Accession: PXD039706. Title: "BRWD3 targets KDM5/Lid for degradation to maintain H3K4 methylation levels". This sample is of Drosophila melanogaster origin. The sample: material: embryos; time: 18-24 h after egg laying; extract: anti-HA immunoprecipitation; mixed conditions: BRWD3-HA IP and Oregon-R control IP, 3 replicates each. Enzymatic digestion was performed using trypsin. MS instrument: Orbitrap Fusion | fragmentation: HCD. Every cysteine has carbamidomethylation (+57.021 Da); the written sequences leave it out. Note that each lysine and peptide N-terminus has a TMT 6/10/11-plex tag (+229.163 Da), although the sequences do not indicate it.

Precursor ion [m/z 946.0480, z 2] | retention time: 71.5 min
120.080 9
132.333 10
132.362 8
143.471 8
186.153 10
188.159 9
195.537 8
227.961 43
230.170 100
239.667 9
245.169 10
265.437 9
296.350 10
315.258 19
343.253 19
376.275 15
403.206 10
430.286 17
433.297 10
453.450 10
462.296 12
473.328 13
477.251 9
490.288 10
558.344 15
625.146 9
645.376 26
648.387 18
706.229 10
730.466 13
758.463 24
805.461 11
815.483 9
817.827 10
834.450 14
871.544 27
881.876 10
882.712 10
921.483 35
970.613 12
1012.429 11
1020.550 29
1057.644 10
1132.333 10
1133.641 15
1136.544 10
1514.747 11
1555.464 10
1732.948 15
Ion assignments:
tag ion	230.170
y8	921.483
y9	1020.550
b6	871.544
b4	645.376
b5	758.463
b1	343.253
a1	315.258
y5	648.387
b2	430.286
y1	376.275
y10	1133.641
b3	558.344
y7	834.450
a5	730.466
b7	970.613
y2	433.297
b8	1057.644
Sequences that fit:
  LSQSIIVSGESGAGK, 99%
PTMs: only the fixed ones
Elemental formula: C76[13C]8H145N19[15N]2O27
Error: -0.7 ppm
Matched intensity: 55%
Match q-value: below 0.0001
Protein: Myosin heavy chain 95F (jar, Q01989)
Location: 143-157
Organism: Drosophila melanogaster
Precursor neutral mass: 1890.081 Da
Order not fixed by the main ion series: G9-E10, S11-A13